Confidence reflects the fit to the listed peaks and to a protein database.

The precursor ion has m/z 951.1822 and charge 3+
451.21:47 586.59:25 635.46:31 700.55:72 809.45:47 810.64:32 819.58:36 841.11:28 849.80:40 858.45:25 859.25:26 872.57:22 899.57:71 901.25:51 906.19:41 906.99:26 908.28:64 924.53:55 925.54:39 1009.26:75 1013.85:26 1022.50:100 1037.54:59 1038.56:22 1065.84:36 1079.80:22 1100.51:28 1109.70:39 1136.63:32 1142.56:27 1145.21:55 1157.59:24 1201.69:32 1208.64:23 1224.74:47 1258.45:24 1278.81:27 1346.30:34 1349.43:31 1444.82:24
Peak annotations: {"y1": 451.21, "y3": 635.46, "y5": 809.45, "y6": 924.53, "y7": 1037.54, "y8": 1136.63, "y13^2": 841.11, "b7^2": 586.59, "b9^2": 700.55, "b12^2": 858.45, "b13^2": 908.28, "b15^2": 1022.50, "b16^2": 1065.84, "b17-17^2 or b17-18^2": 1100.51, "y6 13C": 925.54, "y7 13C": 1038.56}
Top candidate: [TMTpro]-RVDDFSFIDQTSVLDSSALK[TMTpro]
Probability correct: 0.90
Runners-up: none found
PTMs: a TMTpro tag on the N-terminus and a TMTpro tag on K20
Formula: C114[13C]14H205N27[15N]4O41
Theoretical neutral mass: 2850.5260 Da
Error: -0.4 ppm
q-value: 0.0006
Protein: Uncharacterized protein KIAA1671 (KIAA1671, Q9BY89)
Residues: 1625-1644
Stretches of unproven order: R1-F7, I8-D9, Q10-S12, A18-L19

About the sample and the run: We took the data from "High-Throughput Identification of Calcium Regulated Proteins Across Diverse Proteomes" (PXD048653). The material is from Homo sapiens. Recorded for this sample: strain: HEK293T; material: cell lysate, soluble fraction after heating; treatment: thermal gradient 42-62 °C (PISA); fraction: 3. The peptides result from digestion with trypsin. Fragmentation was carried out by CID, with Orbitrap Eclipse as the instrument. Fragment tolerance: 0.5 m/z.